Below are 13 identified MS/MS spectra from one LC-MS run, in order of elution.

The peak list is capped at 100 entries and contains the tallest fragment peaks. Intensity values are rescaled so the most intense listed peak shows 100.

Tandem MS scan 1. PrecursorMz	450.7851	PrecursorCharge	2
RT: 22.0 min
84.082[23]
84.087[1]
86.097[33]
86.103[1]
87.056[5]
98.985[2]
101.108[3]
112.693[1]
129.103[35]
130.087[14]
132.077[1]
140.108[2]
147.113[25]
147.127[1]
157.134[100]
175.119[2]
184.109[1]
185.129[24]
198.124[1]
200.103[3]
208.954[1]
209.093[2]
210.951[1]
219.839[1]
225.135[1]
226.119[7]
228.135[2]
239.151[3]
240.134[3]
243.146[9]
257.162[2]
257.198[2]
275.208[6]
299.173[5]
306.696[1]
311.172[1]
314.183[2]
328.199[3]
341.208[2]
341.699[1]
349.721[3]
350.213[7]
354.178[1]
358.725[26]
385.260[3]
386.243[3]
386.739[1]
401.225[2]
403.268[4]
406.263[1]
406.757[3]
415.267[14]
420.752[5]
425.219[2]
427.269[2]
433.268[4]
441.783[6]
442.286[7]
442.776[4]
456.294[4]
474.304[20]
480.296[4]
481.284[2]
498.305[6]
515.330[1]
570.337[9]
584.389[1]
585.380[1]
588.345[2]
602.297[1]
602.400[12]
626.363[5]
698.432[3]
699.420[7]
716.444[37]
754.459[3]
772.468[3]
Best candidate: AINKAQKK
ID confidence: firm, 99%
Close rivals: n/a
Marked peaks: 147.113 is y1, 275.208 is y2, 403.268 is y3, 474.304 is y4, 602.400 is y5, 716.444 is y6, 358.725 is y6 2+, 415.267 is y7 2+, 185.129 is b2, 299.173 is b3, 427.269 is b4, 498.305 is b5, 626.363 is b6, 754.459 is b7, 129.103 is y1-H2O, 130.087 is y1-NH3, 257.198 is y2-H2O, 385.260 is y3-H2O, 386.243 is y3-NH3, 456.294 is y4-H2O, 699.420 is y6-NH3, 350.213 is y6-NH3 2+, 406.757 is y7-NH3 2+, 480.296 is b5-H2O, 157.134 is a2, 441.783 is precursor-H2O 2+, 200.103 is int. AQ, 228.135 is int. IN, 243.146 is int. NK, 257.162 is int. QK, 314.183 is int. NKA, 328.199 is int. KAQ, 84.082 is imm. K-NH3, 86.097 is imm. L/I, 87.056 is imm. N, 101.108 is imm. K, 442.286 is precursor-H2O 2+ M+1

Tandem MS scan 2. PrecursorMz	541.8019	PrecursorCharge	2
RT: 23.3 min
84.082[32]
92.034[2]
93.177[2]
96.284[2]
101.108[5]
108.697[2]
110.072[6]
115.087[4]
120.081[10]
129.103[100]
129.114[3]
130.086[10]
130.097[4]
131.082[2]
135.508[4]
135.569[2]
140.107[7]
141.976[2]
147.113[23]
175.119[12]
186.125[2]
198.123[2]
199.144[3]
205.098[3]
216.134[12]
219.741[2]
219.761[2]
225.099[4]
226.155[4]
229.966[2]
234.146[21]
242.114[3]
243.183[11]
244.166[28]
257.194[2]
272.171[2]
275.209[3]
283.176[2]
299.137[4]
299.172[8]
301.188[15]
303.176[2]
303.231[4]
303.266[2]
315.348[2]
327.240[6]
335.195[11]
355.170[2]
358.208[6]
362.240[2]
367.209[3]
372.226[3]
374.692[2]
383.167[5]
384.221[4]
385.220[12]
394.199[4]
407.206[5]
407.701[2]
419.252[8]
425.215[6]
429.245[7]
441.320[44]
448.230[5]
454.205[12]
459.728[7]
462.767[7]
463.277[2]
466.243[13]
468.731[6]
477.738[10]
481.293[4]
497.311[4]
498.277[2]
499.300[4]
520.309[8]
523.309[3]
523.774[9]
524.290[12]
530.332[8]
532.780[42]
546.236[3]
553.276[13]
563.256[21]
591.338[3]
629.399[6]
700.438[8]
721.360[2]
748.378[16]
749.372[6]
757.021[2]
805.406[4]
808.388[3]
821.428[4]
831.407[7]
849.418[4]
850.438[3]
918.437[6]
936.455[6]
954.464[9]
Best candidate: SASHAVPASKK
ID confidence: firm, 99%
Close rivals: n/a
Marked peaks: 147.113 is y1, 275.209 is y2, 362.240 is y3, 530.332 is y5, 629.399 is y6, 700.438 is y7, 419.252 is y8 2+, 462.767 is y9 2+, 383.167 is b4, 454.205 is b5, 553.276 is b6, 721.360 is b8, 808.388 is b9, 129.103 is y1-H2O, 130.086 is y1-NH3, 131.082 is a2, 355.170 is a4, 84.082 is imm. K-NH3, 101.108 is imm. K, 110.072 is imm. H

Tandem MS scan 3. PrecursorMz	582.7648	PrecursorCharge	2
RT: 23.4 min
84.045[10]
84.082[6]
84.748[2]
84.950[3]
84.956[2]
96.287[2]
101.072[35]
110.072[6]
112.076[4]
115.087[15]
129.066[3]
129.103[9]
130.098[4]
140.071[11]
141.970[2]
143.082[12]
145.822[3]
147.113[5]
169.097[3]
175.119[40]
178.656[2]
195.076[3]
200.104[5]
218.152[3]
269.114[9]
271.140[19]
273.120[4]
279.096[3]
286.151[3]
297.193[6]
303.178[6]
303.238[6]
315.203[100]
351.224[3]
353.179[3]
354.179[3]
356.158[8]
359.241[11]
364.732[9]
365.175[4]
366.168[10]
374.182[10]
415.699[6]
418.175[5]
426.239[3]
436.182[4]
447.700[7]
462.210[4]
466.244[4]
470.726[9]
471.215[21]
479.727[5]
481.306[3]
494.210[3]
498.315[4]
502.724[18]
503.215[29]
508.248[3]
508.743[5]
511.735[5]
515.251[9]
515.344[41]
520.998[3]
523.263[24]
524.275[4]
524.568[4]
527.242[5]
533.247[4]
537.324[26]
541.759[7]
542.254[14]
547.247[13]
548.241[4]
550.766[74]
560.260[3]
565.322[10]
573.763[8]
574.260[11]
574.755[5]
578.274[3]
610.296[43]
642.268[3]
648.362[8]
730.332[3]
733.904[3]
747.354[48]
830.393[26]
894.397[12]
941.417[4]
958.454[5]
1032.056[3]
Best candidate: AAQM[Oxidation]HSGYQR
ID confidence: firm, 99%
Close rivals: n/a
Marked peaks: 175.119 is y1, 303.178 is y2, 466.244 is y3, 523.263 is y4, 610.296 is y5, 747.354 is y6, 374.182 is y6 2+, 894.397 is y7, 447.700 is y7 2+, 547.247 is y9 2+, 143.082 is b2, 271.140 is b3, 418.175 is b4, 642.268 is b6, 286.151 is y2-NH3, 730.332 is y6-NH3, 365.175 is y6-H2O 2+, 830.393 is y7-CH4SO, 415.699 is y7-CH4SO 2+, 958.454 is y8-CH4SO, 502.724 is y8-H2O 2+, 503.215 is y8-NH3 2+, 515.251 is y9-CH4SO 2+, 354.179 is b4-CH4SO, 269.114 is b5-H2O 2+, 115.087 is a2, 550.766 is precursor-CH4SO 2+, 573.763 is precursor-H2O 2+, 436.182 is int. SGYQ, 84.045 is imm. Q-NH3, 101.072 is imm. Q, 110.072 is imm. H

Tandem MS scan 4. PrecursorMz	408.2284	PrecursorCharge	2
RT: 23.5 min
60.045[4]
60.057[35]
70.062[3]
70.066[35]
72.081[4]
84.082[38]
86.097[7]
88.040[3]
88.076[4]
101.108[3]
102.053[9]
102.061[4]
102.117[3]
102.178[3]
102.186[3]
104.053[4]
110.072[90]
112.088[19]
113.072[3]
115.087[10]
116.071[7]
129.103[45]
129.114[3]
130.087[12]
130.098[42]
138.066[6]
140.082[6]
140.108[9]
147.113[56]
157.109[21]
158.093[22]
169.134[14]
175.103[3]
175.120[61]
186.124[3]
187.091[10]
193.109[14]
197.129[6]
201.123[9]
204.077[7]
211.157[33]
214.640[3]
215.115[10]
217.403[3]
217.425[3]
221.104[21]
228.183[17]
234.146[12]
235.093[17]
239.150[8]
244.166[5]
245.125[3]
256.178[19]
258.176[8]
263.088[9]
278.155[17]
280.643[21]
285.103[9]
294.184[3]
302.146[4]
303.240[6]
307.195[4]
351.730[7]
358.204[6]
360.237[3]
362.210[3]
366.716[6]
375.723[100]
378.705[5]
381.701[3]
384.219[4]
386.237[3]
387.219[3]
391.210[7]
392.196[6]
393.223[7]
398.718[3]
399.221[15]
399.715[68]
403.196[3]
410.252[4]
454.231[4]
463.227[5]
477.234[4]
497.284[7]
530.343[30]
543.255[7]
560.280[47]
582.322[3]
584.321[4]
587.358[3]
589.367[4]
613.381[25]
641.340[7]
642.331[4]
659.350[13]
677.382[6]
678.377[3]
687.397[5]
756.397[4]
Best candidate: RVPGSSGR
ID confidence: firm, 99%
Close rivals: n/a
Marked peaks: 175.120 is y1, 463.227 is y5, 560.280 is y6, 280.643 is y6 2+, 659.350 is y7, 256.178 is b2, 410.252 is b4, 497.284 is b5, 584.321 is b6, 641.340 is b7, 157.109 is y1-H2O, 158.093 is y1-NH3, 215.115 is y2-NH3, 302.146 is y3-NH3, 543.255 is y6-NH3, 239.150 is b2-NH3, 393.223 is b4-NH3, 129.114 is a1, 228.183 is a2, 399.221 is precursor-H2O 2+, 399.715 is precursor-NH3 2+, 60.045 is imm. S, 70.066 is imm. P, 72.081 is imm. V, 112.088 is imm. R-NH3

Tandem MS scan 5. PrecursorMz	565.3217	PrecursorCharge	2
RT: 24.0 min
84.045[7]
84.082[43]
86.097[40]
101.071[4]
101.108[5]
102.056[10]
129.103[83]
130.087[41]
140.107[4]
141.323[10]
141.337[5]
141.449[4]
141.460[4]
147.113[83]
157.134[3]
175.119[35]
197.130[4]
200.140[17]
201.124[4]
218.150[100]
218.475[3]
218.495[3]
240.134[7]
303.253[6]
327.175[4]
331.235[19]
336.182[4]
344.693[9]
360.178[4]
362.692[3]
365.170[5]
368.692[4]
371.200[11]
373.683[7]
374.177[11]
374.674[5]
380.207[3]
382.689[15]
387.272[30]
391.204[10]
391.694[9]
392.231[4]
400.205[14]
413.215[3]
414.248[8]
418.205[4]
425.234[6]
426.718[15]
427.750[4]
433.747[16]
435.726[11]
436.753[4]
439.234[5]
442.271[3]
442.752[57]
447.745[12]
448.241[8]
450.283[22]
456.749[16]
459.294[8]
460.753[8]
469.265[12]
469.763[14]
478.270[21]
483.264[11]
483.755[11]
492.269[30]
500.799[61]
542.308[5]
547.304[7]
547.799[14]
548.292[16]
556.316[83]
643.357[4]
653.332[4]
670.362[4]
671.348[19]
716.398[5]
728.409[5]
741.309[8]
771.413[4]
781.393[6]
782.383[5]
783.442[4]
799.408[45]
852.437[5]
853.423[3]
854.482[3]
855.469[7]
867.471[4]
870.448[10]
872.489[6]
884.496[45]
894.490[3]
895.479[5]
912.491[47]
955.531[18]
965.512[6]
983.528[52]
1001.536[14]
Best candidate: EKRQEQIAK
ID confidence: firm, 99%
Close rivals: n/a
Marked peaks: 147.113 is y1, 218.150 is y2, 331.235 is y3, 459.294 is y4, 716.398 is y6, 872.489 is y7, 436.753 is y7 2+, 500.799 is y8 2+, 414.248 is b3, 542.308 is b4, 671.348 is b5, 336.182 is b5 2+, 799.408 is b6, 400.205 is b6 2+, 912.491 is b7, 456.749 is b7 2+, 983.528 is b8, 492.269 is b8 2+, 129.103 is y1-H2O, 130.087 is y1-NH3, 200.140 is y2-H2O, 201.124 is y2-NH3, 442.271 is y4-NH3, 854.482 is y7-H2O, 855.469 is y7-NH3, 427.750 is y7-H2O 2+, 240.134 is b2-H2O, 653.332 is b5-H2O, 327.175 is b5-H2O 2+, 781.393 is b6-H2O, 782.383 is b6-NH3, 391.204 is b6-H2O 2+, 391.694 is b6-NH3 2+, 894.490 is b7-H2O, 447.745 is b7-H2O 2+, 448.241 is b7-NH3 2+, 965.512 is b8-H2O, 483.264 is b8-H2O 2+, 483.755 is b8-NH3 2+, 102.056 is a1, 643.357 is a5, 771.413 is a6, 884.496 is a7, 955.531 is a8, 556.316 is precursor-H2O 2+, 84.045 is imm. E-H2O, 84.082 is imm. K-NH3, 86.097 is imm. L/I, 101.071 is imm. Q, 101.108 is imm. K

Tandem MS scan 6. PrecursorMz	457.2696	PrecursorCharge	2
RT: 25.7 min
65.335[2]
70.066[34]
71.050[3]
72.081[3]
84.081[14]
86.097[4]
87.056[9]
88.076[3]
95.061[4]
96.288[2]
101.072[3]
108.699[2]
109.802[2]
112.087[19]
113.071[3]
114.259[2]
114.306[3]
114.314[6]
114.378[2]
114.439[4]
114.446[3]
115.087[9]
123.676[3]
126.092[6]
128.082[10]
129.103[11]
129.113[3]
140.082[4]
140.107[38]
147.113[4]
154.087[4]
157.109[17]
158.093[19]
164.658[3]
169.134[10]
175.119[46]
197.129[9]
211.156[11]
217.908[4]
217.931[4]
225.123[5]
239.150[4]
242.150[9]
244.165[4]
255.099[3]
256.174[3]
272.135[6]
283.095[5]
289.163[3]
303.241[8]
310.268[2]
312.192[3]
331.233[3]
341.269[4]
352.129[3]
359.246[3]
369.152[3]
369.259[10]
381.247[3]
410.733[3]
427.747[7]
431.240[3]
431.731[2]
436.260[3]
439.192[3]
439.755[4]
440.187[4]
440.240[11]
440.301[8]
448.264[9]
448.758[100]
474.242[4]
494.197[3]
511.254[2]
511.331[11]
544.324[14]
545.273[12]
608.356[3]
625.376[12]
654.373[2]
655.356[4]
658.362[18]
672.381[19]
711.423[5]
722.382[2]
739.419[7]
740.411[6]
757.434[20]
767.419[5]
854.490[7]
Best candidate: RVIAANNR
ID confidence: firm, 99%
Close rivals: n/a
Marked peaks: 175.119 is y1, 289.163 is y2, 474.242 is y4, 545.273 is y5, 658.362 is y6, 757.434 is y7, 256.174 is b2, 369.259 is b3, 440.301 is b4, 511.331 is b5, 625.376 is b6, 739.419 is b7, 157.109 is y1-H2O, 158.093 is y1-NH3, 272.135 is y2-NH3, 740.411 is y7-NH3, 239.150 is b2-NH3, 608.356 is b6-NH3, 722.382 is b7-NH3, 129.113 is a1, 341.269 is a3, 711.423 is a7, 448.264 is precursor-H2O 2+, 448.758 is precursor-NH3 2+, 72.081 is imm. V, 86.097 is imm. L/I, 87.056 is imm. N, 112.087 is imm. R-NH3

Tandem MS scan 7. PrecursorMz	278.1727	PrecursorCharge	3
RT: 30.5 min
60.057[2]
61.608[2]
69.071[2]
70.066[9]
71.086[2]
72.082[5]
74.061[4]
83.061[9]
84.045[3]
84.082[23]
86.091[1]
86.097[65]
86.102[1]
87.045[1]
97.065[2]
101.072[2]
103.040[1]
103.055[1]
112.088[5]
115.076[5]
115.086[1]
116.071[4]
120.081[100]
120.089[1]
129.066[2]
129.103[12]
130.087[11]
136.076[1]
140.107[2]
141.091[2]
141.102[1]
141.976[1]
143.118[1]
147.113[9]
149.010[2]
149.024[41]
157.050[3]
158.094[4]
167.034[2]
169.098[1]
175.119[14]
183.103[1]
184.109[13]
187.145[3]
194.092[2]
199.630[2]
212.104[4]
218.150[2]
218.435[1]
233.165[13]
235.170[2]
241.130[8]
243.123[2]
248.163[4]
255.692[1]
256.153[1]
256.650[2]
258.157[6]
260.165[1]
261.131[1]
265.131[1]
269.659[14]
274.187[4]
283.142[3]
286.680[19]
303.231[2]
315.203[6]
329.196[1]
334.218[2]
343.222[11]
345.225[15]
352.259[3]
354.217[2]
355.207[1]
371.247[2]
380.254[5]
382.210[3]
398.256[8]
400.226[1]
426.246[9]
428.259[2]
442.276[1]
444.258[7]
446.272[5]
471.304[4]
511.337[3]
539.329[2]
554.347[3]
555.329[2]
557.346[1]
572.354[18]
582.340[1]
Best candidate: FITRPAK
ID confidence: firm, 99%
Close rivals: n/a
Marked peaks: 147.113 is y1, 74.061 is y1 2+, 218.150 is y2, 315.203 is y3, 471.304 is y4, 572.354 is y5, 286.680 is y5 2+, 343.222 is y6 2+, 129.103 is y1-H2O, 130.087 is y1-NH3, 554.347 is y5-H2O, 555.329 is y5-NH3, 233.165 is a2, 141.102 is int. PA-CO, 169.098 is int. PA, 258.157 is int. TR, 355.207 is int. TRP, 426.246 is int. TRPA, 70.066 is imm. P, 84.082 is imm. K-NH3, 86.097 is imm. L/I, 112.088 is imm. R-NH3, 120.081 is imm. F

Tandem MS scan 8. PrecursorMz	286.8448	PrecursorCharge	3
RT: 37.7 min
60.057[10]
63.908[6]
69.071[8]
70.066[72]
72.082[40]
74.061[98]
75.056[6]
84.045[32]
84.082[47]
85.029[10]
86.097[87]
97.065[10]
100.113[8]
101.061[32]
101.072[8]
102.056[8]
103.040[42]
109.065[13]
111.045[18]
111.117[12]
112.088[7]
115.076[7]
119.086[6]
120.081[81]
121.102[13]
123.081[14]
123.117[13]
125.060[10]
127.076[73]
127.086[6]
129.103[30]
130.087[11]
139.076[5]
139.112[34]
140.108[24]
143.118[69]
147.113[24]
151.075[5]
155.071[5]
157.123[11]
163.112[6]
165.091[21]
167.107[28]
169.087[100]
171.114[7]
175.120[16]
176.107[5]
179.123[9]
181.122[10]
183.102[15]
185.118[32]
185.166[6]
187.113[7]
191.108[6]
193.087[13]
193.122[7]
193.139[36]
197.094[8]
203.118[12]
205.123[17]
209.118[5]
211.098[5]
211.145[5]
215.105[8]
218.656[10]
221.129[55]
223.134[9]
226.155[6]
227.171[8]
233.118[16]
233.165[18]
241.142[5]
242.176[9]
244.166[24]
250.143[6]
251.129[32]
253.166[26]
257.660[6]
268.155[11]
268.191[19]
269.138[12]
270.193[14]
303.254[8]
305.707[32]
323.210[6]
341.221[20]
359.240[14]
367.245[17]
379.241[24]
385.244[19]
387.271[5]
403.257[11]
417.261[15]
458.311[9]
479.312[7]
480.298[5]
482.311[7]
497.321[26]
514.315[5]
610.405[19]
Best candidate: TFLRPPK
ID confidence: firm, 99%
Close rivals: n/a
Marked peaks: 147.113 is y1, 74.061 is y1 2+, 244.166 is y2, 341.221 is y3, 171.114 is y3 2+, 497.321 is y4, 610.405 is y5, 305.707 is y5 2+, 379.241 is y6 2+, 129.103 is y1-H2O, 130.087 is y1-NH3, 226.155 is y2-H2O, 323.210 is y3-H2O, 479.312 is y4-H2O, 480.298 is y4-NH3, 221.129 is a2, 367.245 is int. LRP, 417.261 is int. FLR, 514.315 is int. FLRP, 70.066 is imm. P, 84.082 is imm. K-NH3, 86.097 is imm. L/I, 112.088 is imm. R-NH3, 120.081 is imm. F

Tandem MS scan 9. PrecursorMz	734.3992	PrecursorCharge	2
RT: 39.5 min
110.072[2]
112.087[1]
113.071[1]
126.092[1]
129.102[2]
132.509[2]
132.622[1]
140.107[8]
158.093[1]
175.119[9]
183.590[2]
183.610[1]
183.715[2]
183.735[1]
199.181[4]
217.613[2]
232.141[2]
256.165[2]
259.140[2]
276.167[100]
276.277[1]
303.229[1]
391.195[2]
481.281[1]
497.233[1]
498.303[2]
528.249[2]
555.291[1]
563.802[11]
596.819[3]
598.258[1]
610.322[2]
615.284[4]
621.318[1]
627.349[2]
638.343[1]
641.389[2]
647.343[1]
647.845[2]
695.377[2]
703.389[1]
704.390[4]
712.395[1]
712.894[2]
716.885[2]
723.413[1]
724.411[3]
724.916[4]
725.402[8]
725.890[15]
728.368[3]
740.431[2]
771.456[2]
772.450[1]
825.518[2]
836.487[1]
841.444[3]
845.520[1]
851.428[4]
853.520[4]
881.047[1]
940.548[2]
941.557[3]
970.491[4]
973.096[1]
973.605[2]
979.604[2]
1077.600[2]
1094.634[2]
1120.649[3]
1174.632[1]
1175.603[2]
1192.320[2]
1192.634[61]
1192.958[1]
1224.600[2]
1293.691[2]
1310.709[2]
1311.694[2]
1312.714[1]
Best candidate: LIDREIISHDTR
ID confidence: firm, 99%
Close rivals: n/a
Marked peaks: 175.119 is y1, 276.167 is y2, 391.195 is y3, 528.249 is y4, 615.284 is y5, 728.368 is y6, 841.444 is y7, 970.491 is y8, 563.802 is y9 2+, 621.318 is y10 2+, 498.303 is b4, 627.349 is b5, 740.431 is b6, 853.520 is b7, 940.548 is b8, 1077.600 is b9, 1192.634 is b10, 596.819 is b10 2+, 1293.691 is b11, 647.343 is b11 2+, 158.093 is y1-NH3, 259.140 is y2-NH3, 598.258 is y5-NH3, 555.291 is y9-NH3 2+, 1224.600 is y10-NH3, 481.281 is b4-NH3, 610.322 is b5-NH3, 836.487 is b7-NH3, 1174.632 is b10-H2O, 1175.603 is b10-NH3, 638.343 is b11-H2O 2+, 199.181 is a2, 825.518 is a7, 725.402 is precursor-H2O 2+, 725.890 is precursor-NH3 2+, 110.072 is imm. H, 112.087 is imm. R-NH3, 647.845 is b11 2+ M+1

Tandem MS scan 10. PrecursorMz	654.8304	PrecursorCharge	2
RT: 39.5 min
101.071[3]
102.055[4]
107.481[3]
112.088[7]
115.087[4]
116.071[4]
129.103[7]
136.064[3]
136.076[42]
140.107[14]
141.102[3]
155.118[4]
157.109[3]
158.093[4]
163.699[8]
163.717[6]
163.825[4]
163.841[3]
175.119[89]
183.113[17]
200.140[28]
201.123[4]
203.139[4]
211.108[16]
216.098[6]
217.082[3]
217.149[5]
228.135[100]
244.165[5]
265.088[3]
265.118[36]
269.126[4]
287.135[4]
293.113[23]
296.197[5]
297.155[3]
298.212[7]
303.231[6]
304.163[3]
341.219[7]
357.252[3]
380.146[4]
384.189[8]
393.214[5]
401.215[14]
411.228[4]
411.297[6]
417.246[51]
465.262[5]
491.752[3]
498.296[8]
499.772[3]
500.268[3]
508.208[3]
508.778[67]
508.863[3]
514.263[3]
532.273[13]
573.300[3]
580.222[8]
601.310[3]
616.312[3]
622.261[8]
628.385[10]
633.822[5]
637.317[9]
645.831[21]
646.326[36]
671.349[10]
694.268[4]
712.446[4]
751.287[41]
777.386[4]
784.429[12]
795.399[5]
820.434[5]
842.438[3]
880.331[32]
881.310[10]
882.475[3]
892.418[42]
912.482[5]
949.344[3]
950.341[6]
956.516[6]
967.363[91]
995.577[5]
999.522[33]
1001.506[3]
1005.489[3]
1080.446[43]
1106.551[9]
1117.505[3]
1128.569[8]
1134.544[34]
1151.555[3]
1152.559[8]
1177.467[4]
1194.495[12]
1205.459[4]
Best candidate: YESQLRDLER
ID confidence: firm, 99%
Close rivals: n/a
Marked peaks: 175.119 is y1, 304.163 is y2, 417.246 is y3, 532.273 is y4, 465.262 is y7 2+, 508.778 is y8 2+, 573.300 is y9 2+, 293.113 is b2, 380.146 is b3, 508.208 is b4, 777.386 is b6, 892.418 is b7, 1134.544 is b9, 157.109 is y1-H2O, 158.093 is y1-NH3, 287.135 is y2-NH3, 514.263 is y4-H2O, 671.349 is y5-NH3, 784.429 is y6-NH3, 999.522 is y8-NH3, 499.772 is y8-H2O 2+, 500.268 is y8-NH3 2+, 1128.569 is y9-NH3, 265.118 is a2, 1106.551 is a9, 645.831 is precursor-H2O 2+, 216.098 is int. SQ, 217.082 is int. ES, 101.071 is imm. Q, 102.055 is imm. E, 112.088 is imm. R-NH3, 136.076 is imm. Y

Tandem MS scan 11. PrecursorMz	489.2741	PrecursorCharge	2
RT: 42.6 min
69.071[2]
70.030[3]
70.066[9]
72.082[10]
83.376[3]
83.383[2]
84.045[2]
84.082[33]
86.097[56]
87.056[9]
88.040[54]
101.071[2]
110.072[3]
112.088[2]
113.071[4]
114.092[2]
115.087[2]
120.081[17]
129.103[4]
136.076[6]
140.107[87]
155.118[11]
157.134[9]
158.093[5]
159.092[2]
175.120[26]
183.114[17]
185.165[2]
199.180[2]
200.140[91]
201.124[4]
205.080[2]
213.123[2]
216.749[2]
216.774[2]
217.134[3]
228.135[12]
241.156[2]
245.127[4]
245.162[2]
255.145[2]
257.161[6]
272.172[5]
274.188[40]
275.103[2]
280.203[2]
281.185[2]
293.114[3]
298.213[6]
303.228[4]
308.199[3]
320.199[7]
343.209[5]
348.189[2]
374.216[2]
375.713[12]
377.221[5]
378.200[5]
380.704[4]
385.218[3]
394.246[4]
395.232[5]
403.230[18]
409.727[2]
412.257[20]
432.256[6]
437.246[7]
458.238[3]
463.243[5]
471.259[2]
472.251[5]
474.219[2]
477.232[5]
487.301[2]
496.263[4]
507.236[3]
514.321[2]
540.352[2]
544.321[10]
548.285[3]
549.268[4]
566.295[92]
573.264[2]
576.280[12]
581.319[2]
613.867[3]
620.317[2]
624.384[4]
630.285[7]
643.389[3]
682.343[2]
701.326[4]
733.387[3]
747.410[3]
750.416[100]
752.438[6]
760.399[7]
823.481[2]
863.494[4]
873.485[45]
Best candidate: INAIYEVR
ID confidence: good, 95%
Close rivals: n/a
Marked peaks: 175.120 is y1, 274.188 is y2, 403.230 is y3, 566.295 is y4, 750.416 is y6, 375.713 is y6 2+, 228.135 is b2, 412.257 is b4, 158.093 is y1-NH3, 257.161 is y2-NH3, 385.218 is y3-H2O, 548.285 is y4-H2O, 549.268 is y4-NH3, 733.387 is y6-NH3, 394.246 is b4-H2O, 395.232 is b4-NH3, 200.140 is a2, 275.103 is int. YE-H2O, 293.114 is int. YE, 72.082 is imm. V, 84.045 is imm. E-H2O, 86.097 is imm. L/I, 87.056 is imm. N, 112.088 is imm. R-NH3, 136.076 is imm. Y

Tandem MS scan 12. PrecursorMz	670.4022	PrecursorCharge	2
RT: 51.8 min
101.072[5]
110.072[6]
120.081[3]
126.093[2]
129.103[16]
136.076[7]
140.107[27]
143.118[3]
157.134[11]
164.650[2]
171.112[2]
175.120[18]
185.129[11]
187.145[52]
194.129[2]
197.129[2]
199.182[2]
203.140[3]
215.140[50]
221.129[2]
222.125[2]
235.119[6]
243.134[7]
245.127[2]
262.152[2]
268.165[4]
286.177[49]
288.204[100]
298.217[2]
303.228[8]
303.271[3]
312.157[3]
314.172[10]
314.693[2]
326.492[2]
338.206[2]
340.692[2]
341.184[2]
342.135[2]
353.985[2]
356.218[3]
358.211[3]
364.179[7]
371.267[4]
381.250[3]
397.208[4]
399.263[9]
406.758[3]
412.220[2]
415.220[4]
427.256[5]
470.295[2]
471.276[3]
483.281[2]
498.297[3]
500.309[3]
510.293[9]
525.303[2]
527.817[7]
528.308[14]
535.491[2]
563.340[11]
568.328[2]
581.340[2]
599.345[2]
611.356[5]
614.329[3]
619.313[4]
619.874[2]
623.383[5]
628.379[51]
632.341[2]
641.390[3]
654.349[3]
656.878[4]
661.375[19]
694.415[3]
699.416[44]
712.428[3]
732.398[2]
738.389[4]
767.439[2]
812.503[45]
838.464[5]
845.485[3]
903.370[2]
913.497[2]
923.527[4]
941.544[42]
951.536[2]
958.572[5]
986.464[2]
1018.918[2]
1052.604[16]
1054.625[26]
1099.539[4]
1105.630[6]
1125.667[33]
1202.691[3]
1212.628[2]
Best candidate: TLALELAPKDIR
ID confidence: firm, 99%
Close rivals: n/a
Marked peaks: 175.120 is y1, 288.204 is y2, 628.379 is y5, 699.416 is y6, 812.503 is y7, 406.758 is y7 2+, 941.544 is y8, 471.276 is y8 2+, 1054.625 is y9, 527.817 is y9 2+, 1125.667 is y10, 563.340 is y10 2+, 619.874 is y11 2+, 215.140 is b2, 286.177 is b3, 399.263 is b4, 528.308 is b5, 641.390 is b6, 712.428 is b7, 1052.604 is b10, 611.356 is y5-NH3, 923.527 is y8-H2O, 197.129 is b2-H2O, 268.165 is b3-H2O, 381.250 is b4-H2O, 510.293 is b5-H2O, 623.383 is b6-H2O, 694.415 is b7-H2O, 187.145 is a2, 371.267 is a4, 500.309 is a5, 157.134 is int. LA-CO, 185.129 is int. LA, 243.134 is int. LE, 314.172 is int. ALE, 341.184 is int. PKD, 356.218 is int. LEL, 412.220 is int. APKD, 427.256 is int. LALE

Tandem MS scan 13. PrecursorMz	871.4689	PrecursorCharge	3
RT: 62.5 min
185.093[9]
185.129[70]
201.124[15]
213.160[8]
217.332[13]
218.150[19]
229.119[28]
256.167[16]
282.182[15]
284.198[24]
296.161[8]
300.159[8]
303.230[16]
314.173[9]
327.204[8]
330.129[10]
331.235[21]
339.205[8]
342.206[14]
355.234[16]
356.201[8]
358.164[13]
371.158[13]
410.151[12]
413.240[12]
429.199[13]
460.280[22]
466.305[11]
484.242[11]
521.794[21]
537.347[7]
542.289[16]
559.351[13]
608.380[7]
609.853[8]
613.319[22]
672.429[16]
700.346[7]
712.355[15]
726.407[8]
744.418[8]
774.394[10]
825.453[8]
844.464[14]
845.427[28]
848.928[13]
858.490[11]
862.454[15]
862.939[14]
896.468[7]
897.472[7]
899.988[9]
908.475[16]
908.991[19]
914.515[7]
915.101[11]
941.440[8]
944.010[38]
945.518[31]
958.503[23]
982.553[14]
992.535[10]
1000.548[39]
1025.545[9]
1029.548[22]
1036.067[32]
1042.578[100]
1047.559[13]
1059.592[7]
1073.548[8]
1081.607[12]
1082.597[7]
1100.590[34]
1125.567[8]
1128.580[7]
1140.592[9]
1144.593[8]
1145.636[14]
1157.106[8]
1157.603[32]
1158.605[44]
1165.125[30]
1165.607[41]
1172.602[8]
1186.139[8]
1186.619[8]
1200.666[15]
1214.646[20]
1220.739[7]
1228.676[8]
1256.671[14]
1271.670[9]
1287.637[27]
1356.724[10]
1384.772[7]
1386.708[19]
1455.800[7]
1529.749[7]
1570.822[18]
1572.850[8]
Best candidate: ALVEEALAQRFQVDPSGEIVELAK
ID confidence: firm, 99%
Close rivals: n/a
Marked peaks: 218.150 is y2, 331.235 is y3, 460.280 is y4, 559.351 is y5, 672.429 is y6, 858.490 is y8, 945.518 is y9, 1042.578 is y10, 521.794 is y10 2+, 1157.603 is y11, 1256.671 is y12, 844.464 is y15 2+, 908.475 is y16 2+, 944.010 is y17 2+, 1000.548 is y18 2+, 1036.067 is y19 2+, 1100.590 is y20 2+, 1165.125 is y21 2+, 1214.646 is y22 2+, 185.129 is b2, 284.198 is b3, 413.240 is b4, 542.289 is b5, 613.319 is b6, 726.407 is b7, 1081.607 is b10, 1228.676 is b11, 1356.724 is b12, 1455.800 is b13, 1570.822 is b14, 201.124 is y2-NH3, 1025.545 is y10-NH3, 1140.592 is y11-NH3, 899.988 is y16-NH3 2+, 897.472 is b17-H2O 2+, 185.093 is int. PS, 213.160 is int. LV, 229.119 is int. VE, 256.167 is int. ALA, 296.161 is int. EAL-H2O, 300.159 is int. GEI, 314.173 is int. EAL, 330.129 is int. EEA, 342.206 is int. LVE, 358.164 is int. VEE, 371.158 is int. PSGE, 429.199 is int. VEEA, 484.242 is int. PSGEI, 1158.605 is y11 M+1

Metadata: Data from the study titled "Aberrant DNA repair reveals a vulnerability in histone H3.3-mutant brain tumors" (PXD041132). The biological material was derived from Homo sapiens. Peptides were generated by digestion with trypsin. Spectra from Q Exactive HF, fragmentation method HCD.